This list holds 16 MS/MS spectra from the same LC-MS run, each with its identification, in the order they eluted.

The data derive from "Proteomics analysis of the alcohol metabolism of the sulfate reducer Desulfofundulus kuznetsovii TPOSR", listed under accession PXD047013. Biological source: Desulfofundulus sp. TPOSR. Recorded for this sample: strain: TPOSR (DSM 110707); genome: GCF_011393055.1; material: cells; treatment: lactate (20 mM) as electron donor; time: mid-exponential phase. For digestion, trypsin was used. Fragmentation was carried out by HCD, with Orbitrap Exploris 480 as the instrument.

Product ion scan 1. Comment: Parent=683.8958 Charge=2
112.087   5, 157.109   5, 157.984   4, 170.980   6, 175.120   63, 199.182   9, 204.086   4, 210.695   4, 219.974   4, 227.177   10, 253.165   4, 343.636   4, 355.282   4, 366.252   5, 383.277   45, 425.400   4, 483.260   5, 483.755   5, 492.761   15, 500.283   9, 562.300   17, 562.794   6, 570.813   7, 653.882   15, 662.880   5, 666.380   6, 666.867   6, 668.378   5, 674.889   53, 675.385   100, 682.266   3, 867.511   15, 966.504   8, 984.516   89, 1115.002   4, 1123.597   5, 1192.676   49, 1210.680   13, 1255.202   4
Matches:
* ILRPSDGKPVER (highly likely, 90%)
Elemental formula: C59H103N19O18
Error: +3.1 ppm
Explained peaks: Imm-R-NH3 = 112.09, y(1)-H2O+ = 157.11, y(1)+ = 175.12, a(2)+ = 199.18, b(2)+ = 227.18, a(3)+ = 355.28, b(3)-NH3+ = 366.25, b(3)+ = 383.28, y(4)-NH3+ = 483.26, y(9)-H2O++ = 483.76, y(9)++ = 492.76, y(4)+ = 500.28, y(10)-NH3++ = 562.30, y(10)++ = 570.81, y(6)-NH3+ = 668.38, p-H2O++ = 674.89, p-NH3++ = 675.39, b(8)+ = 867.51, y(9)-H2O+ = 966.50, y(9)+ = 984.52, y(10)-NH3+ = 1123.60, b(11)+ = 1192.68

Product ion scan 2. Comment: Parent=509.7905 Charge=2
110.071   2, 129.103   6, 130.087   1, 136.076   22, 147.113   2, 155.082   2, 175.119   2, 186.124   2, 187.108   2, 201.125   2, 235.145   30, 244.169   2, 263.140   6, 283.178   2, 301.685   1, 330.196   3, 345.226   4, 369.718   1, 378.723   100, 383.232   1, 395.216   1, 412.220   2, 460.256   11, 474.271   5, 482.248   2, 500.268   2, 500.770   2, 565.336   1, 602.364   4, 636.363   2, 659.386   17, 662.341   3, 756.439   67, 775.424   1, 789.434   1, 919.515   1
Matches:
* VYPGKEGIR (almost certain, 99%)
Elemental formula: C46H75N13O13
Error: +5.6 ppm
Explained peaks: Imm-Y = 136.08, int. PG = 155.08, y(1)+ = 175.12, int. GK = 186.12, a(2)+ = 235.15, b(2)+ = 263.14, int. PGK = 283.18, y(5)++ = 301.69, y(6)++ = 330.20, y(3)+ = 345.23, y(7)-H2O++ = 369.72, y(7)++ = 378.72, int. PGKE = 412.22, y(8)++ = 460.26, y(4)+ = 474.27, y(5)+ = 602.36, y(6)+ = 659.39, y(7)+ = 756.44

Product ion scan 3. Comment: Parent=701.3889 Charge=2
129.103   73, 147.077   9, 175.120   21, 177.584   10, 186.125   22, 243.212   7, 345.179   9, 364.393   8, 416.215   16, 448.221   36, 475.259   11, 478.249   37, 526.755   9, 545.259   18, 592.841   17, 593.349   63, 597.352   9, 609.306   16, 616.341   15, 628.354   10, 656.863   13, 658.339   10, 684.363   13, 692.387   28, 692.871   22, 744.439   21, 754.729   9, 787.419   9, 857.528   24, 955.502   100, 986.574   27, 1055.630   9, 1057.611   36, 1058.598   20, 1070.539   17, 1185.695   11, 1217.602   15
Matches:
* TDKAEILRKEAGA (almost certain, 99%)
Elemental formula: C59H104N18O21
Error: +0.6 ppm
Explained peaks: y(2)+ = 147.08, b(3)+ = 345.18, b(4)+ = 416.22, y(5)+ = 475.26, b(5)+ = 545.26, b(10)++ = 592.84, y(11)++ = 593.35, b(11)++ = 628.35, b(12)++ = 656.86, b(6)+ = 658.34, p-H2O++ = 692.39, p-NH3++ = 692.87, y(7)+ = 744.44, y(8)+ = 857.53, y(9)+ = 986.57, b(9)+ = 1055.63, y(10)+ = 1057.61, y(11)+ = 1185.70

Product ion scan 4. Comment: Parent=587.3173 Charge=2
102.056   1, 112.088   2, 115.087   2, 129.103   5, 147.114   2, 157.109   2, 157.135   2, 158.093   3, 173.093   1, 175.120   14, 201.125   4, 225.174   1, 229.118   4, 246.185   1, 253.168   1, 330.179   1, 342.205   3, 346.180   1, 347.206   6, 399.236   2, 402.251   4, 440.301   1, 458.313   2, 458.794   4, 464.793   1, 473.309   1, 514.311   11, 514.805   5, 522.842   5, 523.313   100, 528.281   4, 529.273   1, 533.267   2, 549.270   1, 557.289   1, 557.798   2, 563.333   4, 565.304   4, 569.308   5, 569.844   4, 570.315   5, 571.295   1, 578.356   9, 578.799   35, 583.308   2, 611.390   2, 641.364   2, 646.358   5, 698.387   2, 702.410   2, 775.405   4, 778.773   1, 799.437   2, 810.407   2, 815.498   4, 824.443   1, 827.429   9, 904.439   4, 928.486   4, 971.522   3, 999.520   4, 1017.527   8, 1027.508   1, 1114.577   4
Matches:
* RLEELGETAR (almost certain, 99%)
Elemental formula: C48H84N16O18
Error: +4.3 ppm
Explained peaks: Imm-E = 102.06, Imm-R-NH3 = 112.09, y(1)-H2O+ = 157.11, y(1)-NH3+ = 158.09, y(1)+ = 175.12, b(2)-NH3+ = 253.17, y(3)-NH3+ = 330.18, y(3)+ = 347.21, b(3)+ = 399.24, b(4)+ = 528.28, y(5)+ = 533.27, p-NH3++ = 578.80, b(5)+ = 641.36, y(6)+ = 646.36, b(6)+ = 698.39, y(7)+ = 775.41, a(7)+ = 799.44, b(7)-NH3+ = 810.41, b(7)+ = 827.43, y(8)+ = 904.44, b(8)+ = 928.49, a(9)+ = 971.52, b(9)+ = 999.52, y(9)+ = 1017.53

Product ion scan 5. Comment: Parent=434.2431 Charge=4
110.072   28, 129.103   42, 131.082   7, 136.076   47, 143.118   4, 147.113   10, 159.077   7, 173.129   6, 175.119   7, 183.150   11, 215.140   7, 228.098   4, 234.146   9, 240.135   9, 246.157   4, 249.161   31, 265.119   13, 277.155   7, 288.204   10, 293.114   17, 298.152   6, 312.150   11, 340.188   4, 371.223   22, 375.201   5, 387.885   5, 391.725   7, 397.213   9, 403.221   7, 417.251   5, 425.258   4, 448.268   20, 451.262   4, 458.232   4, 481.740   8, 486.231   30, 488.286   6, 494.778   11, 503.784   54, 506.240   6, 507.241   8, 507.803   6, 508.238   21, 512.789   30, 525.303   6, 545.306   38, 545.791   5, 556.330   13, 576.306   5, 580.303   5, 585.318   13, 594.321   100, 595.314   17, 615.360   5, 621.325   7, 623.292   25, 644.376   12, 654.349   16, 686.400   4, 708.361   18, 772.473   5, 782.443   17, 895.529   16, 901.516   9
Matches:
* REAEHPIEKVGAELR (highly likely, 90%)
Elemental formula: C74H124N24O24
Error: +12.2 ppm
Explained peaks: Imm-H = 110.07, y(1)+ = 175.12, y(2)+ = 288.20, b(5)++ = 312.15, int. PIE = 340.19, y(10)+++ = 371.22, b(10)+++ = 397.21, y(3)+ = 417.25, y(8)++ = 451.26, b(8)++ = 481.74, b(4)+ = 486.23, y(4)+ = 488.29, y(9)++ = 507.80, y(5)+ = 545.31, b(9)++ = 545.79, y(10)++ = 556.33, b(5)+ = 623.29, y(6)+ = 644.38, y(7)+ = 772.47, y(8)+ = 901.52

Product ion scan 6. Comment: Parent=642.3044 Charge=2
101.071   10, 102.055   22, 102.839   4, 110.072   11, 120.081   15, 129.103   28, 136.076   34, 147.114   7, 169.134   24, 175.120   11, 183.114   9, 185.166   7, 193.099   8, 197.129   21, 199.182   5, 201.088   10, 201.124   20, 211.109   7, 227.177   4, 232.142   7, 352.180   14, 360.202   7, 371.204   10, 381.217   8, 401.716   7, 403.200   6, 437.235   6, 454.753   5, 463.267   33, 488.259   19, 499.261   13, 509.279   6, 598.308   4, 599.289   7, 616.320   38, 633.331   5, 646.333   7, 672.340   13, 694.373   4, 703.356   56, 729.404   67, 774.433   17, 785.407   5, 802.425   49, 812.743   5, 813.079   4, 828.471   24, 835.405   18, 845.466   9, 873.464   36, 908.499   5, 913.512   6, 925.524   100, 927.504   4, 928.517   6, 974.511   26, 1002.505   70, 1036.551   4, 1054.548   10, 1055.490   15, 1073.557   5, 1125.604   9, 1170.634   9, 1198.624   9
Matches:
* EVGYYYQYAK (highly likely, 90%)
Elemental formula: C62H82N12O18
Error: +5.6 ppm
Explained peaks: Imm-Q = 101.07, a(1)+ = 102.06, y(1)-H2O+ = 129.10, Imm-Y = 136.08, y(1)+ = 147.11, a(2)+ = 201.12, b(2)-H2O+ = 211.11, y(3)+ = 381.22, y(4)+ = 509.28, y(5)+ = 672.34, y(6)+ = 835.41, y(8)+ = 1055.49
Another precursor seems to contribute: RVDQFGVAEPVIQQQGR (3+, m/z 643.01): y(1)+ = 175.12, y(2)+ = 232.14, y(3)+ = 360.20, b(3)+ = 371.20, y(4)+ = 488.26, y(5)+ = 616.32, b(5)+ = 646.33, b(6)+ = 703.36, y(6)+ = 729.40, b(7)+ = 802.43, y(7)+ = 828.47, b(8)+ = 873.46, y(8)+ = 925.52, b(9)+ = 1002.51, y(10)+ = 1125.60, b(11)+ = 1198.62

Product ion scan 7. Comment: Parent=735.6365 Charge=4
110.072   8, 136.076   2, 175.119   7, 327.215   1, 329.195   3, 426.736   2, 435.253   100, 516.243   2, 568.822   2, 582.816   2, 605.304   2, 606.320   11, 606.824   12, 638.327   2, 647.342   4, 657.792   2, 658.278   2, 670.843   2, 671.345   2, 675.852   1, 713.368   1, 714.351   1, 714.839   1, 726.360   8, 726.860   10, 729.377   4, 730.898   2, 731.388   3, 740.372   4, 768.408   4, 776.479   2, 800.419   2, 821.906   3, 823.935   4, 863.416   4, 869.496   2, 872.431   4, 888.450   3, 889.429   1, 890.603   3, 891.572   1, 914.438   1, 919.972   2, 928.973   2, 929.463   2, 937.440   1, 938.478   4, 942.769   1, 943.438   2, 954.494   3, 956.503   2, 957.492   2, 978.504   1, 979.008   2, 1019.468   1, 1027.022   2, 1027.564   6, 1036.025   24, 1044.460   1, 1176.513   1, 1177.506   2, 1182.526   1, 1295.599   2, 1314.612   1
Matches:
* GQLRPVGFTAHEGEYTIVDPRAEAVAR (highly likely, 90%)
Elemental formula: C129H203N39O40
Error: +4.1 ppm
Explained peaks: Imm-H = 110.07, Imm-Y = 136.08, y(1)+ = 175.12, y(3)-H2O+ = 327.22, y(8)-NH3++ = 426.74, y(8)++ = 435.25, b(11)++ = 582.82, y(17)+++ = 638.33, b(12)++ = 647.34, b(13)++ = 675.85, y(13)++ = 730.90, p-NH3++++ = 731.39, b(14)++ = 740.37, b(15)++ = 821.91, y(15)++ = 823.94, b(16)-H2O++ = 863.42, y(8)+ = 869.50, b(16)++ = 872.43, y(16)++ = 888.45, b(17)-H2O++ = 919.97, b(17)++ = 928.97, b(18)++ = 978.50, b(18)++ M+1 = 979.01, b(19)-H2O++ = 1027.02, b(10)+ = 1027.56, b(19)++ = 1036.03
Another precursor seems to contribute: EETRWPGYYIR (2+, m/z 735.36): b(4)+ = 516.24, y(6)+ = 768.41, b(8)+ = 1019.47, b(9)+ = 1182.53

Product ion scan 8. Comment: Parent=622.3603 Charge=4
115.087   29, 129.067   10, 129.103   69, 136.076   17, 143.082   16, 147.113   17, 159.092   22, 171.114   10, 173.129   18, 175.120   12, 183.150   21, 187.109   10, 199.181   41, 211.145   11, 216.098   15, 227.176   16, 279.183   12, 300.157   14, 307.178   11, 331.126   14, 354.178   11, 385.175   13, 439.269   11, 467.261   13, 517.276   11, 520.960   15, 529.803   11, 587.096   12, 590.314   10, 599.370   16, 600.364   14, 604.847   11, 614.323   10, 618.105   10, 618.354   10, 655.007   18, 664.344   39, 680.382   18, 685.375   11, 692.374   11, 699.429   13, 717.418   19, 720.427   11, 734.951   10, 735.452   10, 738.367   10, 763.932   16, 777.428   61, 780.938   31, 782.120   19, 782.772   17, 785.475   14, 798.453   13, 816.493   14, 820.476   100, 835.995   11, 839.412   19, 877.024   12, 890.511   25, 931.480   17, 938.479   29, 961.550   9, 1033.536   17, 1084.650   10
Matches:
* AAWDKILKPIQDKYVEELKAK (highly likely, 90%)
Elemental formula: C116H188N28O32
Error: +7.1 ppm
Explained peaks: a(2)+ = 115.09, y(1)-H2O+ = 129.10, Imm-Y = 136.08, b(2)+ = 143.08, y(1)+ = 147.11, Imm-W = 159.09, y(13)+++ = 520.96, p-NH3++++ = 618.11, p-NH3++++ M+1 = 618.35, b(6)+ = 685.38, y(6)+ = 717.42, y(13)++ = 780.94, y(19)+++ = 782.12, b(7)+ = 798.45, y(7)+ = 816.49, y(8)-H2O+ = 961.55
Another precursor seems to contribute: AGGPALLFENVR (2+, m/z 622.34): b(2)+ = 129.07, y(1)+ = 175.12, b(5)+ = 354.18, b(6)+ = 467.26, y(4)+ = 517.28, y(5)+ = 664.34, y(6)+ = 777.43, y(7)+ = 890.51

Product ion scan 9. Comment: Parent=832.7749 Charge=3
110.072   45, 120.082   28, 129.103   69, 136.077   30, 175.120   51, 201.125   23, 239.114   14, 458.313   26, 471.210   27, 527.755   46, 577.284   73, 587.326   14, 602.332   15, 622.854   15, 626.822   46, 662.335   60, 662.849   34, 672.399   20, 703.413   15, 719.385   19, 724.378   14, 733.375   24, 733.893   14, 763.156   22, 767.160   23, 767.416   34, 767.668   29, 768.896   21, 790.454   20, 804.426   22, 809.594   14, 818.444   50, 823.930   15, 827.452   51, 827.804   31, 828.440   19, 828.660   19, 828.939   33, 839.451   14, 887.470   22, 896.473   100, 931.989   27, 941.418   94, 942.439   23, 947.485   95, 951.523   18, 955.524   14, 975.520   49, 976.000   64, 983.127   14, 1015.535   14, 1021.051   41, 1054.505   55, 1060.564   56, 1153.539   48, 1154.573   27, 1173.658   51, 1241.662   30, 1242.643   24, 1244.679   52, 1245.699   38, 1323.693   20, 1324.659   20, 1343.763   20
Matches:
* RQPSADNGDIVVALLEDEATVKR (highly likely, 90%)
Elemental formula: C105H178N32O38
Error: +2.0 ppm
Explained peaks: y(1)+ = 175.12, int. TV = 201.13, b(9)++ = 471.21, b(10)++ = 527.76, b(11)++ = 577.28, y(10)++ = 587.33, y(11)++ = 622.85, b(12)++ = 626.82, b(13)++ = 662.34, y(6)+ = 703.41, y(7)+ = 818.44, y(15)-NH3++ = 827.45, b(9)+ = 941.42, y(8)+ = 947.49, b(10)+ = 1054.51, y(9)+ = 1060.56, b(11)+ = 1153.54, y(10)+ = 1173.66, y(11)+ = 1244.68, b(13)+ = 1323.69, y(12)+ = 1343.76

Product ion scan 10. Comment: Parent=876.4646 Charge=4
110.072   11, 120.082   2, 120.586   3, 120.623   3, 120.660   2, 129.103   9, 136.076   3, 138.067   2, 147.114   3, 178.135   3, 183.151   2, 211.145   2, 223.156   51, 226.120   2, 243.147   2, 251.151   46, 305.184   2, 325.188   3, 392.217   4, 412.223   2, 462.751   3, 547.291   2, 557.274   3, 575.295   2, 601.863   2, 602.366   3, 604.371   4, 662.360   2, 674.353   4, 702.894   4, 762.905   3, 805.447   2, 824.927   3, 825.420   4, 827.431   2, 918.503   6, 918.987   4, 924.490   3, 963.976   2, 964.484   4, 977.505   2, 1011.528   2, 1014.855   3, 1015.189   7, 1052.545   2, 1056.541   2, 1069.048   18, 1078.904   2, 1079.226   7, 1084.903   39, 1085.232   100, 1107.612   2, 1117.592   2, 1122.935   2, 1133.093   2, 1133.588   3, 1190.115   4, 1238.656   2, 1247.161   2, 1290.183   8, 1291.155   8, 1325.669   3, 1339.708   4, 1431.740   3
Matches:
* HIPLNSYVSLNKPIYDEDSDRTLLDVISGTK (almost certain, 99%)
Elemental formula: C155H248N40O52
Error: +8.6 ppm
Explained peaks: Imm-H = 110.07, y(1)-H2O+ = 129.10, Imm-Y = 136.08, y(1)+ = 147.11, int. IP-CO = 183.15, int. IP = 211.15, a(2)+ = 223.16, int. NK = 243.15, b(2)+ = 251.15, y(3)+ = 305.18, int. PLN = 325.19, y(4)+ = 392.22, int. PLNS = 412.22, b(8)++ = 462.75, y(11)++ = 601.86, y(6)+ = 604.37, b(6)+ = 662.36, int. PLNSYV = 674.35, y(13)++ = 702.89, y(15)++ = 824.93, b(16)-H2O++ = 918.99, b(8)+ = 924.49, y(17)++ = 963.98, y(17)++ M+1 = 964.48, b(9)+ = 1011.53, y(27)+++ = 1014.86, y(27)+++ M+1 = 1015.19, y(28)+++ = 1052.55, y(19)++ = 1069.05, y(29)+++ = 1084.90, y(29)+++ M+1 = 1085.23, y(20)++ = 1133.09, y(20)++ M+1 = 1133.59, y(21)++ = 1190.12, b(11)+ = 1238.66, y(23)++ = 1290.18, y(24)++ = 1339.71

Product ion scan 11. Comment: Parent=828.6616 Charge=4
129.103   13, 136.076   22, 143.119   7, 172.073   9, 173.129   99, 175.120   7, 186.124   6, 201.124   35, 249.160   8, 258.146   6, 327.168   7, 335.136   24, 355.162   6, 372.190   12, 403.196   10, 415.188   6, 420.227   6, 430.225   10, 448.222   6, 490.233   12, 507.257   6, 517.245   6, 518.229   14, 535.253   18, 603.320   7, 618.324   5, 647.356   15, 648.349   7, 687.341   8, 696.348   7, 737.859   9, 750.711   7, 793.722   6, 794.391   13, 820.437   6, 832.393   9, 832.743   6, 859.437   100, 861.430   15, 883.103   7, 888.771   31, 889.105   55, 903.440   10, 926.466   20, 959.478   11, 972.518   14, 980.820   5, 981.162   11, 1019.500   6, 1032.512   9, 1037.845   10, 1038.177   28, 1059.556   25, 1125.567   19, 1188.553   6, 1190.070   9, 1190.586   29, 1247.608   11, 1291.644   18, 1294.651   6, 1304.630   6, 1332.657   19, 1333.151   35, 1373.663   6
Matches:
* SLGNYIGIDEPPREMYGKTMSLPDELMVR (almost certain, 99%)
Elemental formula: C144H231N37O46S3
Error: +4.1 ppm
Explained peaks: Imm-Y = 136.08, int. GN = 172.07, a(2)+ = 173.13, y(1)+ = 175.12, int. GK = 186.12, b(2)+ = 201.12, b(3)+ = 258.15, int. GNY = 335.14, b(4)-NH3+ = 355.16, b(4)+ = 372.19, int. GIDE = 415.19, y(7)++ = 430.23, int. LGNY = 448.22, a(5)+ = 507.26, b(5)-H2O+ = 517.25, b(5)-NH3+ = 518.23, b(5)+ = 535.25, y(5)+ = 647.36, b(7)-H2O+ = 687.34, y(19)+++ = 750.71, y(20)+++ = 793.72, y(7)+ = 859.44, y(23)+++ = 888.77, b(24)+++ = 889.11, y(24)+++ = 926.47, y(8)+ = 972.52, y(25)+++ = 980.82, y(25)+++ M+1 = 981.16, y(17)-H2O++ = 1019.50, y(27)+++ = 1037.85, y(27)+++ M+1 = 1038.18, y(9)+ = 1059.56, y(19)++ = 1125.57, y(20)++ = 1190.07, y(10)+ = 1190.59, y(21)++ = 1247.61, y(11)+ = 1291.64, y(23)++ = 1332.66, b(24)++ = 1333.15

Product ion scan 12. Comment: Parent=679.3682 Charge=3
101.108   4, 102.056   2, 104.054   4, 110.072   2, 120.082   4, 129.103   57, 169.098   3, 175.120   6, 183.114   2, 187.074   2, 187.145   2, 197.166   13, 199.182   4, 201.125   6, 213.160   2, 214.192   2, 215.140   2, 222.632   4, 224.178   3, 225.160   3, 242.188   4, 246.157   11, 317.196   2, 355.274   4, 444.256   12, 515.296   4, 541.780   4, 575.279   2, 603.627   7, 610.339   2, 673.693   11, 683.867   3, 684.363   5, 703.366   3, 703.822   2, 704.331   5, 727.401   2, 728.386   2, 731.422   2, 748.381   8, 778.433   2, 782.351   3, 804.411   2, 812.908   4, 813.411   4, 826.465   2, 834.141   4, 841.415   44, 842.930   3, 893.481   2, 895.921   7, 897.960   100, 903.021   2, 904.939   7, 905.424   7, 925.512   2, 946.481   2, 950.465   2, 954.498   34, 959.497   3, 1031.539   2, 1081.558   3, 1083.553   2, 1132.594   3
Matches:
* KIIGEEFIRVFEEEAAR (almost certain, 99%)
Elemental formula: C92H146N24O28
Error: +4.4 ppm
Explained peaks: a(1)+ = 101.11, Imm-E = 102.06, Imm-F = 120.08, y(1)+ = 175.12, int. GE = 187.07, a(2)+ = 214.19, b(2)-H2O+ = 224.18, b(2)-NH3+ = 225.16, b(2)+ = 242.19, y(2)+ = 246.16, y(3)+ = 317.20, b(3)+ = 355.27, y(5)+ = 575.28, y(10)++ = 610.34, p-NH3+++ = 673.69, y(11)++ = 683.87, y(11)++ M+1 = 684.36, y(6)+ = 704.33, b(12)++ = 731.42, y(12)++ = 748.38, y(13)++ = 812.91, y(13)++ M+1 = 813.41, y(14)++ = 841.42, y(15)++ = 897.96, y(8)+ = 950.47, y(16)++ = 954.50

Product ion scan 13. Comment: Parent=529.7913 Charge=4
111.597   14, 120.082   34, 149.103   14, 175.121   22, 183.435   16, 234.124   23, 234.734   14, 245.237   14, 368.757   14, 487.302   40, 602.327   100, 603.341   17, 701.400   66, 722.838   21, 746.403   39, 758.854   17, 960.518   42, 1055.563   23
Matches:
* NFGLRAPGFLQDVVDAQIR (highly likely, 90%)
Elemental formula: C95H150N28O27
Error: +6.4 ppm
Explained peaks: Imm-F = 120.08, y(1)+ = 175.12, a(2)+ = 234.12, y(4)+ = 487.30, y(5)+ = 602.33, y(6)+ = 701.40, b(9)+ = 960.52

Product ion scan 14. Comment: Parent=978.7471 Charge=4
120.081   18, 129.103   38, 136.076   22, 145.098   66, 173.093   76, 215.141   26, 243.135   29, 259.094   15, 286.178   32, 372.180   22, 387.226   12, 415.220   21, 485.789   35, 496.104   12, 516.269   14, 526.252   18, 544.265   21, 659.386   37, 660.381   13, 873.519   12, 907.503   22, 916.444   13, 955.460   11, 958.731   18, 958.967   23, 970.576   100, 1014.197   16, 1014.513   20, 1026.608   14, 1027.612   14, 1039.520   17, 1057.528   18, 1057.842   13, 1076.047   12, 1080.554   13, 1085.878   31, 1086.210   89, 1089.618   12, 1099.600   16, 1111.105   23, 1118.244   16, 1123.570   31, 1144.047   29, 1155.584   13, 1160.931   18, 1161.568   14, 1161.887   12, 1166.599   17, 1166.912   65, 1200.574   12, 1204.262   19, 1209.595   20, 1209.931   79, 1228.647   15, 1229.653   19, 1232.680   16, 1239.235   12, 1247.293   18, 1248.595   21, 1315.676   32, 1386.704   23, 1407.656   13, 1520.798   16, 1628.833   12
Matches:
* TALEEISESAFYLRYEQGKYFASEEPTINSVLAR (highly likely, 90%)
Elemental formula: C176H267N43O58
Error: +8.4 ppm
Explained peaks: Imm-F = 120.08, Imm-Y = 136.08, a(2)+ = 145.10, b(2)+ = 173.09, int. TI = 215.14, int. LE = 243.14, int. EE = 259.09, b(3)+ = 286.18, int. LEE = 372.18, a(4)+ = 387.23, b(4)+ = 415.22, y(9)++ = 485.79, a(5)+ = 516.27, b(5)-H2O+ = 526.25, b(5)+ = 544.27, y(6)+ = 659.39, y(8)+ = 873.52, y(9)+ = 970.58, y(28)+++ = 1085.88, y(28)+++ M+1 = 1086.21, y(10)+ = 1099.60, y(29)+++ = 1123.57, y(30)+++ = 1166.60, y(31)+++ = 1209.60, y(31)+++ M+1 = 1209.93, y(11)+ = 1228.65, y(11)+ M+1 = 1229.65, y(32)+++ = 1247.29, y(12)+ = 1315.68, y(13)+ = 1386.70

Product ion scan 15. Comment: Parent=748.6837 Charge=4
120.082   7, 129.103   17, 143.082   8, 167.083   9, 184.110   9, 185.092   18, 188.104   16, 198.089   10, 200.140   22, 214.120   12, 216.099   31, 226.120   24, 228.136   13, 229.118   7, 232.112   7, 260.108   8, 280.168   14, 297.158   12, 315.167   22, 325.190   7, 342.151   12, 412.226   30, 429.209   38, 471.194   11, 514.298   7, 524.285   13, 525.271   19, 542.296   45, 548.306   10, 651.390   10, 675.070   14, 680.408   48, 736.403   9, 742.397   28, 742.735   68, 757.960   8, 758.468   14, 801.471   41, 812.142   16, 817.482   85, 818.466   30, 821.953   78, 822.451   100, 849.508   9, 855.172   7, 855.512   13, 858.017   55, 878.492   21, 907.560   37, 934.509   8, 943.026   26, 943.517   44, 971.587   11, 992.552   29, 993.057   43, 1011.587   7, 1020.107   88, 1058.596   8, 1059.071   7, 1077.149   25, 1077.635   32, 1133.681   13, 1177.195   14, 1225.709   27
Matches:
* NTVNIPSINPQVLSAVRPYLGLAEKLGK (highly likely, 90%)
Elemental formula: C135H227N37O39
Error: +4.7 ppm
Explained peaks: y(1)-H2O+ = 129.10, int. PS-H2O = 167.08, int. PS = 185.09, a(2)+ = 188.10, b(2)-H2O+ = 198.09, int. NI-CO = 200.14, int. VN = 214.12, b(2)+ = 216.10, int. PQ = 226.12, int. NI = 228.14, b(3)-H2O+ = 297.16, b(3)+ = 315.17, int. NIP = 325.19, b(4)+ = 429.21, a(5)+ = 514.30, b(5)-H2O+ = 524.29, b(5)-NH3+ = 525.27, b(5)+ = 542.30, y(19)+++ = 680.41, y(14)++ = 757.96, y(7)+ = 758.47, y(15)++ = 801.47, y(23)+++ = 817.48, b(8)-NH3+ = 822.45, y(16)-NH3++ = 849.51, y(24)+++ = 855.17, y(24)+++ M+1 = 855.51, y(16)++ = 858.02, y(17)++ = 907.56, y(18)++ = 971.59, y(19)-NH3++ = 1011.59, y(19)++ = 1020.11, y(21)++ = 1133.68, y(22)++ = 1177.20, y(23)++ = 1225.71

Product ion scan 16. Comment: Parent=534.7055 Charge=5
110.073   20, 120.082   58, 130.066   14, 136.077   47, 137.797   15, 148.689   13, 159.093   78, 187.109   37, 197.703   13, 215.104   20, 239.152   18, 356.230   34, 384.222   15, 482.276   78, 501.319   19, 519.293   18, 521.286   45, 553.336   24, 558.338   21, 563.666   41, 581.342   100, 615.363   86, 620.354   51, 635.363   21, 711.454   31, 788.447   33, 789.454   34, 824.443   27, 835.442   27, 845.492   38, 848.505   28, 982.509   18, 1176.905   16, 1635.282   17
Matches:
* VRPEVWDVLEEVIKEHPVLLNR (highly likely, 90%)
Elemental formula: C122H197N33O34
Error: +7.9 ppm
Explained peaks: Imm-H = 110.07, Imm-W = 159.09, int. DV-CO = 187.11, int. DV = 215.10, b(2)-NH3+ = 239.15, y(6)++ = 356.23, b(4)+ = 482.28, y(9)++ = 553.34, y(14)+++ = 563.67, b(5)+ = 581.34, y(6)+ = 711.45, y(13)++ = 788.45, y(7)+ = 848.51
Another precursor seems to contribute: HGGIVGVFGYGGGVIGR (3+, m/z 534.63): y(5)+ = 501.32, b(6)+ = 521.29, y(6)+ = 558.34, y(7)+ = 615.36, b(7)+ = 620.35, b(9)+ = 824.44, y(9)+ = 835.44, y(10)+ = 982.51